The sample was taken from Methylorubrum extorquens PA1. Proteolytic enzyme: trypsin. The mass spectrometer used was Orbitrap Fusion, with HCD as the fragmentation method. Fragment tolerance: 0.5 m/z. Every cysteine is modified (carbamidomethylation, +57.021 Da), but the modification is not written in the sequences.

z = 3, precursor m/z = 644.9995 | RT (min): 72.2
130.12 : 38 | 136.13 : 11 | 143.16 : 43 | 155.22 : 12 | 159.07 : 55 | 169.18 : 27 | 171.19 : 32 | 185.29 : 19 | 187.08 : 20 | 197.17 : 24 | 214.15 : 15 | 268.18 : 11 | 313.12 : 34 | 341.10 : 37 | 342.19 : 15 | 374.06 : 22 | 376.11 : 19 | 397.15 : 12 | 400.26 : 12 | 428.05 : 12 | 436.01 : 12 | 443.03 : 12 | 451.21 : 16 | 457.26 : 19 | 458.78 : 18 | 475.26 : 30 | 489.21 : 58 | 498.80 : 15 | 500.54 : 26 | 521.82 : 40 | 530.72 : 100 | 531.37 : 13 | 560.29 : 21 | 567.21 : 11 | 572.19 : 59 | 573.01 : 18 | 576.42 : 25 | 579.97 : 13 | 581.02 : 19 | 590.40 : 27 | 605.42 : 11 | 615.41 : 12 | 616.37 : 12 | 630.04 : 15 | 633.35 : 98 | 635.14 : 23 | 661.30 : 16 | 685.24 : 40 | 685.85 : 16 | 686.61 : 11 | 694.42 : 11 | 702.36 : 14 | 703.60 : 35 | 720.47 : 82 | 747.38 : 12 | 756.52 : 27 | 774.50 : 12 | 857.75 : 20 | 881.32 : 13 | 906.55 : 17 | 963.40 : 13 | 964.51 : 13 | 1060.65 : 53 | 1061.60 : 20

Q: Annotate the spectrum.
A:
475.26 y5
576.42 y6 +T
633.35 y7 +G
720.47 y8 +S
906.55 y9 +W
963.40 y10 +G
1060.65 y11 +P
530.72 y11++
171.19 b2 +AV
268.18 b3 +P
457.26 y5-H2O
615.41 y7-H2O
616.37 y7-NH3
143.16 a2
702.36 y14++ or y8-H2O
136.13 imm(Y)
159.07 imm(W)
1061.60 y11 M+1

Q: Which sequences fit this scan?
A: AVPVYETIPGWSGTTAGAR (99%)

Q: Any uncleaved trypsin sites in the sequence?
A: No.

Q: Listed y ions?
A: y5, y6, y7, y8, y9, y10 and y11.

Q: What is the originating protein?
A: Adenylosuccinate synthetase (purA, B7L289), residues 367 to 385.